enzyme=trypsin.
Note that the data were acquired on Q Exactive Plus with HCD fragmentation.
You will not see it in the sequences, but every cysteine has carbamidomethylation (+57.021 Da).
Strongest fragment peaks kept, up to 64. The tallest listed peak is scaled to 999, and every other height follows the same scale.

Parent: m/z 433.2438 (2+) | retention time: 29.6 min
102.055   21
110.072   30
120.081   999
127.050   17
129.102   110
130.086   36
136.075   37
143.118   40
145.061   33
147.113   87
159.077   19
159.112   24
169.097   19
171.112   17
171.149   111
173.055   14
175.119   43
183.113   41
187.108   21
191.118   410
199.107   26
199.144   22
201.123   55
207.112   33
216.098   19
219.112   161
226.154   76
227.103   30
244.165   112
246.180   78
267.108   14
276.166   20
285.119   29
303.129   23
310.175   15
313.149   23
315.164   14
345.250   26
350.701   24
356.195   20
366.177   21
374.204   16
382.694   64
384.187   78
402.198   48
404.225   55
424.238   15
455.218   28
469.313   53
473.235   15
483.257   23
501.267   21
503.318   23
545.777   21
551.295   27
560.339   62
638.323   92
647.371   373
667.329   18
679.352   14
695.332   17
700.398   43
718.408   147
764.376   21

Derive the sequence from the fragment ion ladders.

Precursor: m/z 433.2438; charge: 2+; neutral mass: 864.473 Da.

y fragments, read from the C-terminus, starting with one water and one proton (19.018):
y1 147.113: +128.095 = K
y2 246.180: +99.067 = V
y3 345.250: +99.070 = V
y5 503.318: +158.068 = a gap that fits A + S, or G + T (order open)
y6 560.339: +57.021 = G
y7 647.371: +87.032 = S
y8 718.408: +71.037 = A
Delta (MH+ - last y): 147.07 = F

Combined: FASG[gap 158.068]VVK. These steps give only the mass of each gap.

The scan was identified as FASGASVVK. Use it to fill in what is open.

158.068 = AS (calculated 158.069)
The whole peptide comes to 864.471 Da, against 864.473 measured.

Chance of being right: 0.99
Assigned peaks:
m/z 120.081: immonium F
m/z 127.050: internal SG-H2O
m/z 129.102: y(1)-H2O
m/z 130.086: y(1)-NH3
m/z 145.061: internal SG
m/z 147.113: y(1)
m/z 159.077: internal AS
m/z 159.112: internal SV-CO
m/z 169.097: internal SV-H2O
m/z 171.149: internal VV-CO
m/z 187.108: internal SV
m/z 191.118: a(2)
m/z 199.144: internal VV
m/z 216.098: internal ASG
m/z 219.112: b(2)
m/z 246.180: y(2)
m/z 303.129: internal SGAS
m/z 315.164: internal GASV
m/z 345.250: y(3)
m/z 350.701: y(8)-H2O++
m/z 424.238: p-H2O++
m/z 503.318: y(5)
m/z 560.339: y(6)
m/z 647.371: y(7)
m/z 700.398: y(8)-H2O
m/z 718.408: y(8)